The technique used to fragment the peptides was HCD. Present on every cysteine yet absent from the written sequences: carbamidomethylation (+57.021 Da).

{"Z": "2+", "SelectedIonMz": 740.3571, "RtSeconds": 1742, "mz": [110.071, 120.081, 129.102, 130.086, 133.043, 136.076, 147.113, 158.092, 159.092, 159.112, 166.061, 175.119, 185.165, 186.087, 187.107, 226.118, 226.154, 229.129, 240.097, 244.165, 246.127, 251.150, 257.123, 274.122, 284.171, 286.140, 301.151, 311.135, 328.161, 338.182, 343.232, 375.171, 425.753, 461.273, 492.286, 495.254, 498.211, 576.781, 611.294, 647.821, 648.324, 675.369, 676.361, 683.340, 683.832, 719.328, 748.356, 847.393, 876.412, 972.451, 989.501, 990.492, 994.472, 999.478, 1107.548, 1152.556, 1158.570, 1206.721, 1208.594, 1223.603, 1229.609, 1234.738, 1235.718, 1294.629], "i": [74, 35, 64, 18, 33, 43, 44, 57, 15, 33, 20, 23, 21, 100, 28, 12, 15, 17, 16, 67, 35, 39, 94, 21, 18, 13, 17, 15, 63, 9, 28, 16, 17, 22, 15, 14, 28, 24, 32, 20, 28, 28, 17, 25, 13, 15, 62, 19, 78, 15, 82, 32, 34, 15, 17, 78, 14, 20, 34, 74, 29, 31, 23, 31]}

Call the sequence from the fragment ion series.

Precursor (2+) at m/z 740.3571: neutral mass 1478.700 Da.

y ions: C-terminus first, starting mass water plus a proton (19.018):
y1 175.119: +156.101 = R
y2 338.182: +163.063 = Y
y3 498.211: +160.029 = C(+57.02)
y4 611.294: +113.083 = L/I
y5 748.356: +137.062 = H
y6 876.412: +128.056 = Q
y7 989.501: +113.089 = L/I
y8 1152.556: +163.055 = Y
y9 1223.603: +71.047 = A
y10 1294.629: +71.026 = A
End of the y ladder to MH+: 185.08 = possibly A + N, or G + Q

From a start of one proton (1.007), the b ions read from the N-terminal end:
b2 186.087: +185.080 = possibly A + N, or G + Q
b3 257.123: +71.036 = A
b4 328.161: +71.038 = A

That gives (185.080 Da)AAYLQHLCYR; these steps do not settle the rest. I and L are not distinguished.

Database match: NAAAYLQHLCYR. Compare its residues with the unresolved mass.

NA weighs 185.080, for the gap of 185.080.
The whole peptide comes to 1478.709 Da, against 1478.700 measured.

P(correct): 0.90
Ion assignments: 175.12 -> y1, 338.18 -> y2, 498.21 -> y3, 611.29 -> y4, 748.36 -> y5, 876.41 -> y6, 989.50 -> y7, 495.25 -> y7^2, 1152.56 -> y8, 576.78 -> y8^2, 1223.60 -> y9, 1294.63 -> y10, 647.82 -> y10^2, 683.34 -> y11^2, 186.09 -> b2, 257.12 -> b3, 328.16 -> b4, 240.10 -> b3-NH3, 311.14 -> b4-NH3, 158.09 -> a2, 229.13 -> a3, 246.13 -> internal LC-CO, 251.15 -> internal HL, 274.12 -> internal LC, 110.07 -> imm(H), 133.04 -> imm(C(cam)), 136.08 -> imm(Y), 648.32 -> y10^2 iso1